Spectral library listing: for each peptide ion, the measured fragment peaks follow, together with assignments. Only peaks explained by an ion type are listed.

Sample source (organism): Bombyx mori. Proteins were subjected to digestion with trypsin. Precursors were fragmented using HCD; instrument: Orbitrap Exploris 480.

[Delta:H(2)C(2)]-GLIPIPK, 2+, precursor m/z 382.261
84.045; 12 = b1
84.081; 100 = Imm-K-NH3
86.097; 85 = Imm-L/I
101.108; 4 = Imm-K
129.103; 42 = y1-H2O
130.087; 18 = y1-NH3
147.114; 30 = y1
169.134; 4 = a2
197.130; 5 = b2
226.157; 11 = y2-H2O
244.167; 53 = y2
310.215; 12 = b3
407.268; 8 = b4
454.306; 10 = y4
492.358; 3 = a5
520.357; 8 = b5
How sure: 90%